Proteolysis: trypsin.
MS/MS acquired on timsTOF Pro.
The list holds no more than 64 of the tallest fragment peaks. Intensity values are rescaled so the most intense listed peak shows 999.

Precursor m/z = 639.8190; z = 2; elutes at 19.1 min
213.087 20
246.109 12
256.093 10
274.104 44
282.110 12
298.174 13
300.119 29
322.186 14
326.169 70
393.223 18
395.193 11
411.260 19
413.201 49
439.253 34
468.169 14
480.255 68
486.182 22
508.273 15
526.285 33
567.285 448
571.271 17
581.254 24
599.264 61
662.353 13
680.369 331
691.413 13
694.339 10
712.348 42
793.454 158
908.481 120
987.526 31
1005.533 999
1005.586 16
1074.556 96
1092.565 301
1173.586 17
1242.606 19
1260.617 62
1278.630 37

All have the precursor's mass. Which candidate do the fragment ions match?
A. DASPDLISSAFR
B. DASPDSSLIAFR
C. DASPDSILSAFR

DASPDLISSAFR, choice A.

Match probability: 99%
Marked peaks:
213.09,PD internal
246.11,a3
256.09,b3-H2O
274.10,b3
282.11,SPD-H2O internal
300.12,SPD internal
322.19,y2
326.17,PDL internal
393.22,y3
413.20,SPDL internal
439.25,PDLI internal
468.17,b5-H2O
480.26,y4
486.18,b5
526.29,PDLIS internal
567.29,y5
571.27,a6
581.25,b6-H2O
599.26,b6
662.35,y6-H2O
680.37,y6
694.34,b7-H2O
712.35,b7
793.45,y7
908.48,y8
987.53,y9-H2O
1005.53,y9
1074.56,y10-H2O
1092.57,y10
1278.63,p